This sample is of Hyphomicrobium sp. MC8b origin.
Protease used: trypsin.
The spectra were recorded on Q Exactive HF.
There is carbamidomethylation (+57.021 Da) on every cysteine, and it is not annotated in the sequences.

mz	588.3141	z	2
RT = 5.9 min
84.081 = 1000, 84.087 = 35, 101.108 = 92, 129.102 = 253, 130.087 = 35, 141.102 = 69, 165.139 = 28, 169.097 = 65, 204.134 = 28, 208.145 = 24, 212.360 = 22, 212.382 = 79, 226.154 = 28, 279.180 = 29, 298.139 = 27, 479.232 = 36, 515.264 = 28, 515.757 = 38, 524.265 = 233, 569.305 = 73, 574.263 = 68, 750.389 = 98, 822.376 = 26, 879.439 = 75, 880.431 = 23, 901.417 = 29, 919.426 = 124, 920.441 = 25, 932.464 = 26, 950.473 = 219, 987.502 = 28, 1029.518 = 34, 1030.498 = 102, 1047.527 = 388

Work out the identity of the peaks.
204.134: y2, 750.389: y7, 879.439: y8, 950.473: y9, 1047.527: y10, 524.265: y10^2, 226.154: b2, 1029.518: b10, 515.264: b10^2, 129.102: y1-H2O, 130.087: y1-NH3, 932.464: y9-H2O, 1030.498: y10-NH3, 515.757: y10-NH3^2, 208.145: b2-H2O, 279.180: b3-H2O, 101.108: a1, 141.102: internal PA-CO, 169.097: internal PA, 298.139: internal PAE, 84.081: imm. K-NH3

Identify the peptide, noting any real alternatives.
KPAEVRM(+15.99)GSGK - 0.99